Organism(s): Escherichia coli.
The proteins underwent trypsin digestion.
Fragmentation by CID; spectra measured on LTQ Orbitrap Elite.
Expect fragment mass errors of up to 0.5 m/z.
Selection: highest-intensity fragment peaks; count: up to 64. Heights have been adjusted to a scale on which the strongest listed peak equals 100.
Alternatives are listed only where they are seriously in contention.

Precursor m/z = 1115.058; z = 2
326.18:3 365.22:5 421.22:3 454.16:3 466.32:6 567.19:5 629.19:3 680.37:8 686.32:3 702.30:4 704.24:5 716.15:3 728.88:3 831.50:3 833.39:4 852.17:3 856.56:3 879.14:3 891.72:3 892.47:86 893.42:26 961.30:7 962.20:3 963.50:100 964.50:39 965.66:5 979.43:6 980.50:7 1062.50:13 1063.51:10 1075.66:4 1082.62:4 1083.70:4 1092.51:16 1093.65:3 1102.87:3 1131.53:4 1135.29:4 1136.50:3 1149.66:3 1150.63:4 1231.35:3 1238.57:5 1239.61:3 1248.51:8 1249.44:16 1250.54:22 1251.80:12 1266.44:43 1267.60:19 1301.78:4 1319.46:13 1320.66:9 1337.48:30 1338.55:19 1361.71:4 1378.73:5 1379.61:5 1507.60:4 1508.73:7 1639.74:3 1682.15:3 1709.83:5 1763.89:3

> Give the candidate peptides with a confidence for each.
TGTLFAMEQMGVAPDLTTFAK (99%)

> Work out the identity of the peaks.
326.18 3 ?
365.22 5 y3
421.22 3 ?
454.16 3 ?
466.32 6 y4
567.19 5 y5
629.19 3 ?
680.37 8 y6
686.32 3 ?
702.30 4 ?
704.24 5 b7-H2O
716.15 3 ?
728.88 3 ?
831.50 3 ?
833.39 4 b8-H2O
852.17 3 ?
856.56 3 ?
879.14 3 ?
891.72 3 ?
892.47 86 y8
893.42 26 y8+i
961.30 7 b9-H2O
962.20 3 b9-H2O+i
963.50 100 y9
964.50 39 y9+i
965.66 5 ?
979.43 6 b9
980.50 7 ?
1062.50 13 y10
1063.51 10 y10+i
1075.66 4 ?
1082.62 4 ?
1083.70 4 ?
1092.51 16 b10-H2O
1093.65 3 b10-H2O+i
1102.87 3 ?
1131.53 4 ?
1135.29 4 ?
1136.50 3 ?
1149.66 3 ?
1150.63 4 ?
1231.35 3 ?
1238.57 5 a12
1239.61 3 ?
1248.51 8 b12-H2O
1249.44 16 b12-NH3
1250.54 22 y12
1251.80 12 ?
1266.44 43 b12
1267.60 19 b12+i
1301.78 4 ?
1319.46 13 b13-H2O
1320.66 9 ?
1337.48 30 b13
1338.55 19 b13+i
1361.71 4 y13-NH3
1378.73 5 y13
1379.61 5 y13+i
1507.60 4 y14
1508.73 7 ?
1639.74 3 ?
1682.15 3 ?
1709.83 5 y16
1763.89 3 b17

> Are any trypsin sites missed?
There are none.

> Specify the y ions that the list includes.
y3, y4, y5, y6, y8, y9, y10, y12, y13, y14 and y16.

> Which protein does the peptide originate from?
4-aminobutyrate aminotransferase GabT (gabT, P22256), residues 248 to 268.